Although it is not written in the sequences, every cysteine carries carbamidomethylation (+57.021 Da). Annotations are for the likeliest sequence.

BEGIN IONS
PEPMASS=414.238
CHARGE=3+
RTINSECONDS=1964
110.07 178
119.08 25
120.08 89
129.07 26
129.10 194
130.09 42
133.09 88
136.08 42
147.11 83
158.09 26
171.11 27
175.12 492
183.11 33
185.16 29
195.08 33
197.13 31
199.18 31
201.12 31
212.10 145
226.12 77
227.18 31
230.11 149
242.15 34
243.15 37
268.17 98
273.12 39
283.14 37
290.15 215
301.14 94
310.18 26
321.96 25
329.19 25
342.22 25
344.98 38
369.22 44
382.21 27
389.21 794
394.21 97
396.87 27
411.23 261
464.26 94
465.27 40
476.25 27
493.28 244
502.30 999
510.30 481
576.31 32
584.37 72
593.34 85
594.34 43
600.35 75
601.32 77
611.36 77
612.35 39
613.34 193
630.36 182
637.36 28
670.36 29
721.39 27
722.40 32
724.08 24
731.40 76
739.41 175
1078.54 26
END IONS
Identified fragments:
- 175.12: y1 +R
- 290.15: y2 +D
- 389.21: y3 +V
- 502.30: y4 +L
- 630.36: y5 +Q
- 731.40: y6 +T
- 243.15: b2 +KN
- 411.23: b4 +PA
- 510.30: b5 +V
- 611.36: b6 +T
- 739.41: b7 +Q
- 158.09: y1-NH3
- 273.12: y2-NH3
- 612.35: y5-H2O
- 613.34: y5-NH3
- 226.12: b2-NH3
- 394.21: b4-NH3
- 493.28: b5-NH3
- 593.34: b6-H2O
- 171.11: int(AV)
- 183.11: int(VT-H2O)
- 201.12: int(VT)
- 212.10: int(NP)
- 230.11: int(TQ)
- 242.15: int(QL)
- 268.17: int(PAV)
- 283.14: int(NPA)
- 382.21: int(NPAV)
Top hit: KNPAVTQLVDR
Chance of being right: 99%
Monoisotopic mass: 1239.6935 Da | Explained intensity: 74% | Backbone bonds with an ion: 8 of 10 | From protein: Carboxypeptidase D (CPD, O75976) | Position in protein: 1017-1027 | Taxon: Homo sapiens

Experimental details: Organism(s): Homo sapiens. The protease used was trypsin. Dissociation method: HCD.